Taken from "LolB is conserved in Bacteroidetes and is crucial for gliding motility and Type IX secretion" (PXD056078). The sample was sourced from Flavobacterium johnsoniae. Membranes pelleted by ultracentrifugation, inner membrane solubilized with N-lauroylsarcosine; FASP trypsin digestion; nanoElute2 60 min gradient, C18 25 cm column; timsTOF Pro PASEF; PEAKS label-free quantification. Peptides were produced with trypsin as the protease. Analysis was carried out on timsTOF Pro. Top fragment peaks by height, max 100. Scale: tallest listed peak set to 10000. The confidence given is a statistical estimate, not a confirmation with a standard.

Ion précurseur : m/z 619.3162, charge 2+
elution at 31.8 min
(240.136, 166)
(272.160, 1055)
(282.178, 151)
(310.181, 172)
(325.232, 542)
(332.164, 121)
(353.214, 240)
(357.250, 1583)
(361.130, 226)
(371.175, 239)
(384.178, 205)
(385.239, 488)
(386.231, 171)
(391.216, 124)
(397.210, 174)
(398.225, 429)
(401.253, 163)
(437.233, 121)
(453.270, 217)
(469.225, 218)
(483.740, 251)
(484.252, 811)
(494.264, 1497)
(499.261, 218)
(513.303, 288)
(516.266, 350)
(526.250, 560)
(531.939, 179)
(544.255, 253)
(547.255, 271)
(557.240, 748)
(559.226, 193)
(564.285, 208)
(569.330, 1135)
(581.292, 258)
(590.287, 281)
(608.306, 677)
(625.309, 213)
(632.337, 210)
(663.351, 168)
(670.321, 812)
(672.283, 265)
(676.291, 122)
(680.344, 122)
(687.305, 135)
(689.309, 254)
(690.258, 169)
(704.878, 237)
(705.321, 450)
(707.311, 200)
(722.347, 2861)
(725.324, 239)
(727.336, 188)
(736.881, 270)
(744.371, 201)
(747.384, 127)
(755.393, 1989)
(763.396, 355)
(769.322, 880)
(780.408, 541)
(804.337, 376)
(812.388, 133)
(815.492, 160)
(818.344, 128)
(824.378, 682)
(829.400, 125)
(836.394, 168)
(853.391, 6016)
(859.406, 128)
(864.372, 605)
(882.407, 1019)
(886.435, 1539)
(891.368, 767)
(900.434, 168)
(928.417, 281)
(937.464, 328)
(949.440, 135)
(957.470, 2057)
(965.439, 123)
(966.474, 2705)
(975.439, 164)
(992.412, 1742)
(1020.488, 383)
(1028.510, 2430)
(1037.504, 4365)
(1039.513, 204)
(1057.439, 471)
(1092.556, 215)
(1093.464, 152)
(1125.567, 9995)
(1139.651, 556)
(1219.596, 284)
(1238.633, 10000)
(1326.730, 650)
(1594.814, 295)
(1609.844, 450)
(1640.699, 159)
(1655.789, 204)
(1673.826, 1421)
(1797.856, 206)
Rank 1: SLAIMNNPSYK
Posterior probability: 99%
Bonds covered: 8 of 10; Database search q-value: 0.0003; Observed mass: 1236.618 Da; Order taken from the database: S1-L2, Y10-K11
Annotated peaks: {"272.160": "b3", "310.181": "y2", "357.250": "a4", "385.239": "b4", "397.210": "y3", "483.740": "y8^2+", "494.264": "y4", "590.287": "y5-H2O", "608.306": "y5", "705.321": "y6-NH3", "722.347": "y6", "727.336": "b7-NH3", "744.371": "b7", "853.391": "y7", "949.440": "y8-NH3", "966.474": "y8", "1020.488": "y9-NH3", "1037.504": "y9"}